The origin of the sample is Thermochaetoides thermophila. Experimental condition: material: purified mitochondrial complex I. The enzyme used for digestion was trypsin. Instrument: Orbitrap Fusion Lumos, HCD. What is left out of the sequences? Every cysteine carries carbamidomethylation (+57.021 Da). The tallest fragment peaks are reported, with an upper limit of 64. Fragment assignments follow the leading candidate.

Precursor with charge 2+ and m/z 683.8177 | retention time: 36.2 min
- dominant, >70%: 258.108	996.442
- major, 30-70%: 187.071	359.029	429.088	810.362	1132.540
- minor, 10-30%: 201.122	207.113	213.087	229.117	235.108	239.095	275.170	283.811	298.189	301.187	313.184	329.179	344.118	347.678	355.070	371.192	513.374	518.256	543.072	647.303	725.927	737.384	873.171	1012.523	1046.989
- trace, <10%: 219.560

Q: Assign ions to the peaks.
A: y3 +GAK 275.170, y5 +QD 518.256, y6 +E 647.303, y7 +Y 810.362, y8 +W 996.442, b2 +DA 187.071, b3 +A 258.108, b4 +L 371.192, y2-NH3 201.122

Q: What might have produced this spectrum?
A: DAALWYEQDGAK
Probability: 99%

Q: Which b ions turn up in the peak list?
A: b2, b3 and b4.

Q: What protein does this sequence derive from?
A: Vesicular-fusion protein sec17-like protein (CTHT_0008760, G0S051, Chaetomium thermophilum), residues 142 to 153.

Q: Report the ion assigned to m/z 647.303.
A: m/z 647.303 represents y6, namely the last 6 residues (EQDGAK), charge 1+.